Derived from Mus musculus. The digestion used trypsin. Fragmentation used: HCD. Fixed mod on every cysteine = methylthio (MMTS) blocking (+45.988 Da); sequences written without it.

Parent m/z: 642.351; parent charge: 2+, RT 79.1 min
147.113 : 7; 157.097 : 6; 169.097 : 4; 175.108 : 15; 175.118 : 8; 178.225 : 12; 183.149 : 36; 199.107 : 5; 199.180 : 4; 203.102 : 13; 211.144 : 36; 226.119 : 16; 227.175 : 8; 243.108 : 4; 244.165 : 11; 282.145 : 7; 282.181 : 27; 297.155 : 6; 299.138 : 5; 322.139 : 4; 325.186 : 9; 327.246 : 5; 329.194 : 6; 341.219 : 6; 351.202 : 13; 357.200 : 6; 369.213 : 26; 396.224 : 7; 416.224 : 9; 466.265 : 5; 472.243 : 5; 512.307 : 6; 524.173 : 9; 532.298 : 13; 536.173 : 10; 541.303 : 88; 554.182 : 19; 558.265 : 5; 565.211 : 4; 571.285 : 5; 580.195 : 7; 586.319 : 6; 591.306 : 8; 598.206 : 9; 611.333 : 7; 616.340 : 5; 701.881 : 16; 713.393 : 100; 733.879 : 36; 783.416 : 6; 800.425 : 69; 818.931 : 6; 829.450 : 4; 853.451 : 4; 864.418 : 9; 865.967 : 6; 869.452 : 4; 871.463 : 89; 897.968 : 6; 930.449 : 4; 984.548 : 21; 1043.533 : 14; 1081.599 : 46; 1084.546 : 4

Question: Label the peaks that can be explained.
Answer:
175.11 a2
175.12 y1
183.15 internal-PL-CO
199.11 internal-TP
203.10 b2
211.14 internal-PL
282.15 b3-H2O
282.18 internal-PLA
329.19 y3
357.20 y7^2
369.21 internal-PLAS
416.22 y4
466.27 b5-H2O
532.30 y11-H2O^2
541.30 y11^2
616.34 y6
713.39 y7
800.43 y8
853.45 y9-H2O
871.46 y9
984.55 y10
1081.60 y11

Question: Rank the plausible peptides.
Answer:
  TTPLASPSLSPGR [0.99]

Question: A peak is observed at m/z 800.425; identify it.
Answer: At m/z 800.425 the ion is y8, which denotes the last 8 residues (SPSLSPGR), charge 1+.

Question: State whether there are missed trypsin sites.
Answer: No.